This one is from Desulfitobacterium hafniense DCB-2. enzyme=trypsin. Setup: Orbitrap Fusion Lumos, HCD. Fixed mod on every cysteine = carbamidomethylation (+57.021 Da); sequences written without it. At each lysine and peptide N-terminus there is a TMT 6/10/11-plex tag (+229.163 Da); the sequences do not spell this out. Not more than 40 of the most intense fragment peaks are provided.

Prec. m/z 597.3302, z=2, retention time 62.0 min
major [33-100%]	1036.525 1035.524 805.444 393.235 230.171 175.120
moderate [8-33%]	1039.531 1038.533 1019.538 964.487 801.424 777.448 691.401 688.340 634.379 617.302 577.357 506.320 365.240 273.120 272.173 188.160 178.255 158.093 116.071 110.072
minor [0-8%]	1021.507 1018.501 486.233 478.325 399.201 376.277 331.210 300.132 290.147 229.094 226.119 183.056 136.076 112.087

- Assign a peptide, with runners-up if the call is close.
  YLAGGNVDR
How sure: 0.99

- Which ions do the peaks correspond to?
  y1 +R at 175.120, y2 +D at 290.147, y6 at 617.302, y7 +A at 688.340, y8 +L at 801.424, b1 +Y at 393.235, b2 +L at 506.320, b3 +A at 577.357, b4 +G at 634.379, b5 +G at 691.401, b6 +N at 805.444, b8 +VD at 1019.538, y1-NH3 at 158.093, y2-NH3 at 273.120, y4-NH3 at 486.233, a1 at 365.240, a2 at 478.325, a6 at 777.448, int GGN at 229.094, int AGGN at 300.132, R-NH3 immonium at 112.087, Y immonium at 136.076, cleaved tag at 230.171

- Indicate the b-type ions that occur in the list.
  b1, b2, b3, b4, b5, b6 and b8.